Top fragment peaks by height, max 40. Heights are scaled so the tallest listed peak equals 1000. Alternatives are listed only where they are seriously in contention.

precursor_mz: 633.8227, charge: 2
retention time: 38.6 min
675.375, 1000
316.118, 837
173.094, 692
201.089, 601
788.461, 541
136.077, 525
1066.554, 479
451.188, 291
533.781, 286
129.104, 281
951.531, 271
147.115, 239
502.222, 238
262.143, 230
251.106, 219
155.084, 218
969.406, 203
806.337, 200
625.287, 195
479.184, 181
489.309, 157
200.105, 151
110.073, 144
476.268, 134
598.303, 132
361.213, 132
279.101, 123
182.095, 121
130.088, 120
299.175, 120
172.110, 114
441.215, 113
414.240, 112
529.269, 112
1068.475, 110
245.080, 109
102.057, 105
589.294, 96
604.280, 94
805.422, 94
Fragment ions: 147.115: y1 +K, 262.143: y2 +D, 361.213: y3 +V, 489.309: y4 +K, 675.375: y6 +GE, 788.461: y7 +L, 951.531: y8 +Y, 476.268: y8++, 1066.554: y9 +D, 533.781: y9++, 598.303: y10++ +E, 201.089: b2 +AE, 316.118: b3 +D, 479.184: b4 +Y, 129.104: y1-H2O, 130.088: y1-NH3, 589.294: y10-H2O++, 173.094: a2, 451.188: a4, 245.080: internal ED, 251.106: internal DY-CO, 279.101: internal DY, 414.240: internal GEKV, 102.057: Imm-E, 136.077: Imm-Y
Best candidate: AEDYLGEKVDK [0.99]
Modified residues: none; Molecular formula: C55H87N13O21; Monoisotopic mass: 1265.6139 Da; Error: +13.3 ppm; Bonds covered: 9 of 10

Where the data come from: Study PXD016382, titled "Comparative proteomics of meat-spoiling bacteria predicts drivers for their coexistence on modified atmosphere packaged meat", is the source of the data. Sample details: material: bacterial cells; medium: meat simulation medium; time: exponential growth phase. Cleavage enzyme: trypsin. MS2 spectra: HCD, acquired on Q Exactive HF-X.